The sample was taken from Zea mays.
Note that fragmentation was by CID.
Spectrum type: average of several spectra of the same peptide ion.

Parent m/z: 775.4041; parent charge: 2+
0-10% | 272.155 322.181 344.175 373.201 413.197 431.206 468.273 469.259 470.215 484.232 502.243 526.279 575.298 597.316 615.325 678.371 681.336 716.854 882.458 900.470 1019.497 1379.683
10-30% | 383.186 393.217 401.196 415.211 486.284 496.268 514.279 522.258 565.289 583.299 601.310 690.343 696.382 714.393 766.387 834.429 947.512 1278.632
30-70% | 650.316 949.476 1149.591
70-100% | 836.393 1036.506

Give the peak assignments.
ion	m/z
b3	272.155
y2	322.181
int(TEL)	344.175
a4	373.201
b4-H2O	383.186
y3	393.217
b4	401.196
int(ATEL)	415.211
int(TELS)	431.206
a5	486.284
b5-H2O	496.268
b5	514.279
y4	522.258
y9++	575.298
b6-H2O	583.299
b6	601.310
y5	650.316
y11-H2O++	681.336
y11++	690.343
b7-H2O	696.382
b7	714.393
y12-H2O++	716.854
prec-H2O++	766.387
y6	836.393
b8-H2O	882.458
b8	900.470
y7	949.476
y8	1036.506
y9	1149.591
y10	1278.632
y11	1379.683

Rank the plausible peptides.
VATELSLWQEAFR [99%]

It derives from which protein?
Eukaryotic translation initiation factor 3 subunit A (TIF3A1, Q9XHR2), residues 240 to 252.

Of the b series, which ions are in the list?
b3, b4, b5, b6, b7 and b8.

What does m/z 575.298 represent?
The ion y9++ gives the peak at m/z 575.298; it corresponds to the last 9 residues (LSLWQEAFR), charge 2+.

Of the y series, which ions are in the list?
y2, y3, y4, y5, y6, y7, y8, y9, y10 and y11.